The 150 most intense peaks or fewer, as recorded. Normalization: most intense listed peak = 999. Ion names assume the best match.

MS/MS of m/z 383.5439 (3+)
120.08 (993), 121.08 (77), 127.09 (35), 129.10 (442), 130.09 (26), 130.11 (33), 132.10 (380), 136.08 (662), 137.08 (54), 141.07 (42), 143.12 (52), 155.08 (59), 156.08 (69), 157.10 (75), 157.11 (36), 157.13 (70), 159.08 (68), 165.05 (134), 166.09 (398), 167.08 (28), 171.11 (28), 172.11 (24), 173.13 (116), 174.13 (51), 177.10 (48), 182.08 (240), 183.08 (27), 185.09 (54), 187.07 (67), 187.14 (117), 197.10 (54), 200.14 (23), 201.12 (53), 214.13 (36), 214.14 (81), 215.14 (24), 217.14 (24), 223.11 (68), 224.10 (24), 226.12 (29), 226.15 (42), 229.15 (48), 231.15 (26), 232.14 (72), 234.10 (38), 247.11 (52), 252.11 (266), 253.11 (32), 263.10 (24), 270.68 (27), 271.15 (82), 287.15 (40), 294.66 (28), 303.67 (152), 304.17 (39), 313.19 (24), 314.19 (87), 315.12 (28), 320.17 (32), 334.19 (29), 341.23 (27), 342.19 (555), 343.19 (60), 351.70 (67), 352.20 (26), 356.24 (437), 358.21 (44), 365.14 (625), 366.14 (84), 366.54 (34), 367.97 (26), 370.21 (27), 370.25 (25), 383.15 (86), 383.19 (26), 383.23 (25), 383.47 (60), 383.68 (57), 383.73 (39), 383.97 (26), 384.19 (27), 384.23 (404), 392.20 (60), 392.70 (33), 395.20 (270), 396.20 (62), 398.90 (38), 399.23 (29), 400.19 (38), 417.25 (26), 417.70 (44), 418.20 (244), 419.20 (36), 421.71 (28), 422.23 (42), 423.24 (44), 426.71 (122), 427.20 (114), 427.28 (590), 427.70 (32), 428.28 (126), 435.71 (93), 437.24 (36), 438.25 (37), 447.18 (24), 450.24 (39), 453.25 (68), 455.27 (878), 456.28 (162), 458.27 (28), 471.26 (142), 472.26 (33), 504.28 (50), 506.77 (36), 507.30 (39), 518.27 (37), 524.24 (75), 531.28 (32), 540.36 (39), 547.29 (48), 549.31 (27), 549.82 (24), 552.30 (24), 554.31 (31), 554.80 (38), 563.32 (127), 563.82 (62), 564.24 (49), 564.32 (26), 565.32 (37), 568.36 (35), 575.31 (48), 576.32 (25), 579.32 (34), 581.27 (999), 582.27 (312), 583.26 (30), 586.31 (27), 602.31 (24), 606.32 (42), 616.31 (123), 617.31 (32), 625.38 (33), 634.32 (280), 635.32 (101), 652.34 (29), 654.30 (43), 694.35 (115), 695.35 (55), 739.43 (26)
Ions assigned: 182.08 y1 | 395.20 y3 | 524.24 y4 | 581.27 y5 | 694.35 y6 | 342.19 b3 | 455.27 b4 | 568.36 b5 | 625.38 b6 | 313.19 b6++ | 320.17 y2-H2O | 564.24 y5-NH3 | 197.10 b2-NH3 | 314.19 a3 | 427.28 a4 | 540.36 a5 | 400.19 int(GEGR) | 136.08 Imm-Y | 137.08 Imm-Y 13C | 183.08 y1 13C | 343.19 b3 13C | 396.20 y3 13C | 428.28 a4 13C | 456.28 b4 13C | 582.27 y5 13C | 695.35 y6 13C
Candidate: RGQIIGEGRY (prob. 99%)
Modified residues: none
Molecular formula: C49H81N17O15
Theoretical neutral mass: 1147.6098 Da
Precursor mass error: +0.1 ppm
Explained intensity: 36%
Bonds covered: 6 of 9
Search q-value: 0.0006
Taxon: Homo sapiens
Neutral mass: 1147.610 Da
Specificity: one end was not made by the enzyme
Residues the ladder does not order: R1-Q3, G8-R9

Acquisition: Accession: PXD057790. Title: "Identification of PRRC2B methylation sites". Species sampled: Homo sapiens. Digested with chymotrypsin. Mass spectrometer Q Exactive, fragmentation HCD.